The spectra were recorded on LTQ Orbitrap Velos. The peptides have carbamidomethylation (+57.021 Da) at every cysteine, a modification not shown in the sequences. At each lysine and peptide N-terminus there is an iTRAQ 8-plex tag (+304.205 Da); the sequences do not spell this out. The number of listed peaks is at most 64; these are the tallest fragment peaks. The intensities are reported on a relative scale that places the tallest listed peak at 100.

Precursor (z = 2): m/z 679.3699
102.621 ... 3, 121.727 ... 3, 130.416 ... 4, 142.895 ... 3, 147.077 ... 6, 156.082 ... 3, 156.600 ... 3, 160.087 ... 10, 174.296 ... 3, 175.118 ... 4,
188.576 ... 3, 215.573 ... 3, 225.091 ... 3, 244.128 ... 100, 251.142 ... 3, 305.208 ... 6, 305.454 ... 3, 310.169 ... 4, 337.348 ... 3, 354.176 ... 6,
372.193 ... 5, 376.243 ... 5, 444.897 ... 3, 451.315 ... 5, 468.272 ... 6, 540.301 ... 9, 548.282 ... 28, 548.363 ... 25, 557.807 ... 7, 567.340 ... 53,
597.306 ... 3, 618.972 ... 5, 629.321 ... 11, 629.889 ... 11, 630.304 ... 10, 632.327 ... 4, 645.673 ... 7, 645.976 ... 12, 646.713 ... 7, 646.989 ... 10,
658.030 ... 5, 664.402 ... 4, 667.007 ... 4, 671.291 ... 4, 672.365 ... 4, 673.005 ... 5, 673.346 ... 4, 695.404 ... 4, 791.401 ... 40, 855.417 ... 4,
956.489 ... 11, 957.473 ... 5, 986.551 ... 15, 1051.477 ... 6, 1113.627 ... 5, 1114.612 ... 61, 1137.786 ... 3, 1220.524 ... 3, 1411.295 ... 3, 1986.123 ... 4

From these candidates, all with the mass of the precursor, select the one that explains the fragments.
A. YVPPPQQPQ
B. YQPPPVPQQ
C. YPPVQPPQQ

YVPPPQQPQ (A). Matching the b and y ions to the spectrum gives 10 for A, 4 for B and 5 for C.

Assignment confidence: 99%
Fragment assignments:
* 147.077 = y1
* 244.128 = y2
* 305.208 = whole tag
* 354.176 = y3-H2O
* 372.193 = y3
* 468.272 = b1
* 548.282 = int PPPQQ
* 567.340 = b2
* 597.306 = y5
* 664.402 = b3
* 791.401 = y7
* 986.551 = b6
* 1114.612 = b7